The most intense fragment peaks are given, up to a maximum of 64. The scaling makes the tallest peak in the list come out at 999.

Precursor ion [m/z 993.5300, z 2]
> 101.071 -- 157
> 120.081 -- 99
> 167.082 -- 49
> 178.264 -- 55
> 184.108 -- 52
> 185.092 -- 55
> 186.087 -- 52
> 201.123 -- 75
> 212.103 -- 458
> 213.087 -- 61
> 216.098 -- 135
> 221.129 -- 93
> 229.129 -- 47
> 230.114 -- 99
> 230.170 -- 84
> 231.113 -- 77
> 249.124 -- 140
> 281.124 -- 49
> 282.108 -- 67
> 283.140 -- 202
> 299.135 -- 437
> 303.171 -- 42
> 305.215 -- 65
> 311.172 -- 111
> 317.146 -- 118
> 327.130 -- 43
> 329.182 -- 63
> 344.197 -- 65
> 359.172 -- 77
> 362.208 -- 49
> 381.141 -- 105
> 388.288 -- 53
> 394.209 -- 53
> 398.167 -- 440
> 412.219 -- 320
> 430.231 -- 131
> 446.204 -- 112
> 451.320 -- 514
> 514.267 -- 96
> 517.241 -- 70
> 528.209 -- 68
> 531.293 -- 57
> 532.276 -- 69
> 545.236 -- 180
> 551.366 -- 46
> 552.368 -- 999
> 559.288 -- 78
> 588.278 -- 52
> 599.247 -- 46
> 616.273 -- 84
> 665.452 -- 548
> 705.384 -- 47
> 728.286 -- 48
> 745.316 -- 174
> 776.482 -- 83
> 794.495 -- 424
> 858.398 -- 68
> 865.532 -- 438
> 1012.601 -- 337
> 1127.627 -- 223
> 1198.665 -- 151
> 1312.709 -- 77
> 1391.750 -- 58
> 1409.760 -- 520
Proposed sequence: LSQTFPNADFAEITK[+304.2071] 0.99
PTMs: a TMTpro tag on K15
Molecular formula: C84[13C]7H141N19[15N]2O28
Precursor mass error: +1.2 ppm
Intensity explained: 82%
Backbone bonds with an ion: 13 of 14
Organism: Mus musculus
Peak labels: [(552.368, "y(2)"), (665.452, "y(3)"), (1409.760, "y(10)"), (451.320, "y(1)"), (212.103, "int. PN"), (398.167, "int. PNAD"), (865.532, "y(5)"), (299.135, "int. SQT-H2O"), (794.495, "y(4)"), (1012.601, "y(6)"), (412.219, "b(4)-H2O"), (1127.627, "y(7)"), (283.140, "int. PNA"), (545.236, "int. PNADF"), (101.071, "imm. Q"), (1198.665, "y(8)"), (249.124, "int. TF"), (216.098, "int. SQ"), (430.231, "b(4)"), (317.146, "int. SQT"), (311.172, "b(3)-H2O"), (120.081, "imm. F"), (230.114, "int. QT"), (221.129, "int. TF-CO"), (616.273, "int. PNADFA"), (776.482, "y(4)-H2O"), (559.288, "b(5)-H2O"), (231.113, "int. TF-H2O"), (359.172, "int. FPN"), (1312.709, "y(9)"), (201.123, "b(2)"), (305.215, "intact tag"), (329.182, "b(3)"), (1391.750, "y(10)-H2O"), (184.108, "int. PN-CO"), (186.087, "int. NA"), (705.384, "y(10)²⁺")]

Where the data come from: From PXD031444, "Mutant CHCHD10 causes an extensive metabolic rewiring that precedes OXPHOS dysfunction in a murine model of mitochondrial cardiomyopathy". The sample was prepared from Mus musculus. Conditions of this sample: material: heart. Proteins were subjected to digestion with trypsin. The instrument in this experiment was Orbitrap Fusion Lumos; ions were fragmented by HCD.